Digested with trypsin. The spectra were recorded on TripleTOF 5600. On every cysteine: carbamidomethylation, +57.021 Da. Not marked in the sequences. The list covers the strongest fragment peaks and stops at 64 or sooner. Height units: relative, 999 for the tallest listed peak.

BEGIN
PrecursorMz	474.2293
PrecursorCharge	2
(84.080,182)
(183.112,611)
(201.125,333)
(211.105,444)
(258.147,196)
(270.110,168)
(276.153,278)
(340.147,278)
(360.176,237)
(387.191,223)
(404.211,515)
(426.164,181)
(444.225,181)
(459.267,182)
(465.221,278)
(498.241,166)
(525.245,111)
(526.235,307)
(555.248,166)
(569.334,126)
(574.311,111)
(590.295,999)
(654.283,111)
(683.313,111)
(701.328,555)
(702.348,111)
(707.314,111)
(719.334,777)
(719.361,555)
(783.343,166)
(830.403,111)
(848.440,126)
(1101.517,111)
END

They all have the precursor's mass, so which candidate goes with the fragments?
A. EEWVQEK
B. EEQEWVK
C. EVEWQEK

Selected: C, EVEWQEK. Ion types: b and y; matched: 2 for A, 0 for B and 5 for C.

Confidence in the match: near certain, 98%
Annotation:
276.153 → y_2
404.211 → y_3
590.295 → y_4
719.334 → y_5
360.176 → y_5++
258.147 → y_2-H2O
387.191 → y_3-NH3
701.328 → y_5-H2O
211.105 → b_2-H2O
340.147 → b_3-H2O
526.235 → b_4-H2O
654.283 → b_5-H2O
783.343 → b_6-H2O
201.125 → a_2
465.221 → prec-H2O++
84.080 → immonium K-NH3